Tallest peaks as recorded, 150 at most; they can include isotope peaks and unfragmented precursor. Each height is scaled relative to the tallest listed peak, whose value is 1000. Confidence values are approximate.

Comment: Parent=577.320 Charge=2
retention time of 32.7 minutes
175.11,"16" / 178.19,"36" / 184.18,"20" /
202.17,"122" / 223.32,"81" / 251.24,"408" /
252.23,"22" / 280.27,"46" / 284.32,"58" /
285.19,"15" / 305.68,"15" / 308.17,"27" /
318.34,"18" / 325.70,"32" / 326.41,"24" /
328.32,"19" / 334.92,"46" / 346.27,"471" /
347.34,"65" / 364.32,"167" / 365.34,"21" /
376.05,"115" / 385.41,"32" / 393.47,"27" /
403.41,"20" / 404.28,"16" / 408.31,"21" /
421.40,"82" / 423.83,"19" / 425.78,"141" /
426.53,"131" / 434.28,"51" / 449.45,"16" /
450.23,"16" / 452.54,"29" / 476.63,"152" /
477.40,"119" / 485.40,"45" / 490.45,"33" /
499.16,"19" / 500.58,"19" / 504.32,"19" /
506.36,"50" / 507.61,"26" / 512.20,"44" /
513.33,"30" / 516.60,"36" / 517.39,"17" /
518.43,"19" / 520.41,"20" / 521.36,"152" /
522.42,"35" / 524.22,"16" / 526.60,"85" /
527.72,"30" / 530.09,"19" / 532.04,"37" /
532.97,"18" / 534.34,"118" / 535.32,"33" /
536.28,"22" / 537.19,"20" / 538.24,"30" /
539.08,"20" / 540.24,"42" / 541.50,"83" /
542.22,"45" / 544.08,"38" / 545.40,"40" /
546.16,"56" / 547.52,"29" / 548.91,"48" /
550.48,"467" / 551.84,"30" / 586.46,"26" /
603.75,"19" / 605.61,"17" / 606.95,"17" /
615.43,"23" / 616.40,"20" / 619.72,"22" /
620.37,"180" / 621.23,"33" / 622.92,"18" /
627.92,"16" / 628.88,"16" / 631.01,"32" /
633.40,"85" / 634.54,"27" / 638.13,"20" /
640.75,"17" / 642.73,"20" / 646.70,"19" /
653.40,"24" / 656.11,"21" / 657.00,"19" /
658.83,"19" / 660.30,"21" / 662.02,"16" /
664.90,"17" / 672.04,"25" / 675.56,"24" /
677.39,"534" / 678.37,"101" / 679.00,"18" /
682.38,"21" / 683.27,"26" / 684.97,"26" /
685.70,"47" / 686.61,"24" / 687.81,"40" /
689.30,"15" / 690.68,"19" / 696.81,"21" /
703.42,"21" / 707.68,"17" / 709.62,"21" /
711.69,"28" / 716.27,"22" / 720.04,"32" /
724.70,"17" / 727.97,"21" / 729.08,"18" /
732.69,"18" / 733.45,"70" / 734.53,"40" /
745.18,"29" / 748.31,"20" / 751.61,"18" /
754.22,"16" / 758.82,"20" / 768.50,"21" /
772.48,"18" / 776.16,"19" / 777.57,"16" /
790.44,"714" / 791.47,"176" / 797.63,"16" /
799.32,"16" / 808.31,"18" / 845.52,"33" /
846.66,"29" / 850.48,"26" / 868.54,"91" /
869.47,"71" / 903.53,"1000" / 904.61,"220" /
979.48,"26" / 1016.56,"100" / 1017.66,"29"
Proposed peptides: {"HLIIGVSSD(+57.02)R": 0.90}
Monoisotopic mass: 1152.6251 Da
Explained intensity: 52%
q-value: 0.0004
From protein: ATP synthase F(1) complex subunit gamma, mitochondrial (Atp5f1c, Q91VR2)
Protein positions: 91-100
Observed mass: 1152.625 Da
Ion assignments:
mz,ion
903.53,y(8)
790.44,y(7)
677.39,y(6)
346.27,b(3)-H2O
251.24,b(2)
904.61,y(8) 13C
620.37,y(5)
791.47,y(7) 13C
364.32,b(3)
521.36,y(4)
477.40,b(4)
534.34,b(5)
678.37,y(6) 13C
1016.56,y(9)
633.40,b(6)
223.32,a(2)
434.28,y(3)
522.42,y(4) 13C
535.32,b(5) 13C
621.23,y(5) 13C
1017.66,y(9) 13C
634.54,b(6) 13C
615.43,b(6)-H2O
365.34,b(3) 13C

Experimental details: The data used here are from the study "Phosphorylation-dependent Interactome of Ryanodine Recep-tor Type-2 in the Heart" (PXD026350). The sample comes from Mus musculus. Recorded for this sample: material: heart ventricle lysate; treatment: no antibody (beads only). The digest was prepared with trypsin. Run on LTQ Orbitrap Discovery, fragmented with CID. Fragments were measured at unit resolution, so match them within 0.5 m/z.